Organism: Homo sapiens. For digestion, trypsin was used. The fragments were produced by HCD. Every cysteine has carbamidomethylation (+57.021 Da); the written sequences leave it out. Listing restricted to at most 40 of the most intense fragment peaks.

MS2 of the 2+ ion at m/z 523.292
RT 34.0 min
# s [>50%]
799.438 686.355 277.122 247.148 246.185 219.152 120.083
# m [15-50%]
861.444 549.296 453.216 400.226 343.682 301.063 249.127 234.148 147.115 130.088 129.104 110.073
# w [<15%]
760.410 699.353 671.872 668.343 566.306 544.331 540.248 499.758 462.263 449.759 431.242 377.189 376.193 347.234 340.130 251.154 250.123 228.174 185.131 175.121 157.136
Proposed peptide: FVIHSDLSK - 99%
Monoisotopic mass: 1044.5604 Da
Intensity explained: 65%
Protein's organism: Homo sapiens
Order not fixed by the main ion series: none
Fragment matches:
147.12: y1
234.15: y2
347.23: y3
462.26: y4
549.30: y5
686.36: y6
343.68: y6²⁺
799.44: y7
400.23: y7²⁺
449.76: y8²⁺
247.15: b2
699.35: b6
129.10: y1-H2O
130.09: y1-NH3
668.34: y6-H2O
219.15: a2
251.15: int(IH)
340.13: int(HSD)
453.22: int(IHSD)
110.07: immonium H
120.08: immonium F